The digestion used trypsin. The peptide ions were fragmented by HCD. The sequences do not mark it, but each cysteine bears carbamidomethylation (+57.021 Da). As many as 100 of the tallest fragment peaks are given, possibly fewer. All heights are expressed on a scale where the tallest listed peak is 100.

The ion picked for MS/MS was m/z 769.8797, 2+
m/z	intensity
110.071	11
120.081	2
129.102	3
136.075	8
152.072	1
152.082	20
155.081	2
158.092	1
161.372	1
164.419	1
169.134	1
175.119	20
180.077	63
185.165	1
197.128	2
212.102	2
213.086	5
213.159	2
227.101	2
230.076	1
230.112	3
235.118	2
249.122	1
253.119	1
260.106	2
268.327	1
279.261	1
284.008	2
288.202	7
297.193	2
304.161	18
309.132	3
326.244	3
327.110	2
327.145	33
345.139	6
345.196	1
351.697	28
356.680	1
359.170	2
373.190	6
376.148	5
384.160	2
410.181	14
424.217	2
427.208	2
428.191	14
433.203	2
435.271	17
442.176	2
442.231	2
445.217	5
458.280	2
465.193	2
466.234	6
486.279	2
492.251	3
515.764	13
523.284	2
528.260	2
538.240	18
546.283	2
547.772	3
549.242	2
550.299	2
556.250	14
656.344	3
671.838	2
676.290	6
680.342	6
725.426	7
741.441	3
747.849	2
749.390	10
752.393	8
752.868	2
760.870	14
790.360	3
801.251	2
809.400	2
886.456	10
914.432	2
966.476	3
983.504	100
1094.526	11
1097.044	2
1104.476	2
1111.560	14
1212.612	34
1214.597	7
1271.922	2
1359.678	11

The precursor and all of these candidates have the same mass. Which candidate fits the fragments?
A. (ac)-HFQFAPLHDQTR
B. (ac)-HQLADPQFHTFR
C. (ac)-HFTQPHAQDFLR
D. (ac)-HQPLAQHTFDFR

Candidate C.

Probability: 0.99
Peak assignments:
| m/z | ion |
|---|---|
| 175.119 | y1 |
| 288.202 | y2 |
| 435.271 | y3 |
| 550.299 | y4 |
| 749.390 | y6 |
| 886.456 | y7 |
| 983.504 | y8 |
| 492.251 | y8^2+ |
| 1111.560 | y9 |
| 1212.612 | y10 |
| 1359.678 | y11 |
| 680.342 | y11^2+ |
| 180.077 | b1 |
| 327.145 | b2 |
| 428.191 | b3 |
| 556.250 | b4 |
| 790.360 | b6 |
| 1104.476 | b9 |
| 158.092 | y1-NH3 |
| 966.476 | y8-NH3 |
| 1094.526 | y9-NH3 |
| 547.772 | y9-NH3^2+ |
| 309.132 | b2-H2O |
| 410.181 | b3-H2O |
| 538.240 | b4-H2O |
| 152.082 | a1 |
| 528.260 | a4 |
| 760.870 | prec-H2O^2+ |
| 212.102 | internal TQ-H2O |
| 230.112 | internal TQ |
| 235.118 | internal PH |
| 249.122 | internal FT |
| 549.242 | internal PHAQD |
| 110.071 | immonium H |
| 120.081 | immonium F |